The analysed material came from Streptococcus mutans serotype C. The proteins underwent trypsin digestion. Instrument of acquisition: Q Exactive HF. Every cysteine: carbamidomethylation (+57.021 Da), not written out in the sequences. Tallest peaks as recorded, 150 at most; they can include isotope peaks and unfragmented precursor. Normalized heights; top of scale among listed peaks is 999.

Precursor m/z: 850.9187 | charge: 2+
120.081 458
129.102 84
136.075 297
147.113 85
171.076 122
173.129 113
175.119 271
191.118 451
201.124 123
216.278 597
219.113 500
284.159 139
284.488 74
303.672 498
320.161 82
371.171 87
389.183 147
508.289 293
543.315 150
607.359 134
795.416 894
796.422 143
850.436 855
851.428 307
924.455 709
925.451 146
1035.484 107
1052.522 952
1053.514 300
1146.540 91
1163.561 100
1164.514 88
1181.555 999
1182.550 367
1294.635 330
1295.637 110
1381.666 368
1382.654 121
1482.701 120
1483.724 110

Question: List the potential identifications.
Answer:
  AFTSLEQEGMVFSVR - 99%

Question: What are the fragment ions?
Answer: 120.081 Imm-F, 173.129 SL-CO internal, 175.119 y1, 191.118 a2, 201.124 SL internal, 219.113 b2, 320.161 b3, 389.183 b4-H2O, 508.289 y4, 607.359 y5, 795.416 y7, 796.422 y7 13C, 924.455 y8, 925.451 y8 13C, 1035.484 y9-NH3, 1052.522 y9, 1163.561 y10-H2O, 1164.514 y10-NH3, 1181.555 y10, 1182.550 y10 13C, 1294.635 y11, 1295.637 y11 13C, 1381.666 y12, 1482.701 y13

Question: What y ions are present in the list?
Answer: y1, y4, y5, y7, y8, y9, y10, y11, y12 and y13.

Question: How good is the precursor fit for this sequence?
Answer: Against the calculated m/z of 850.9193, the error is -0.7 ppm.

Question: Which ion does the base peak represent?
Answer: At m/z 1181.555: y10, corresponding to the last 10 residues (EQEGMVFSVR), charge 1+.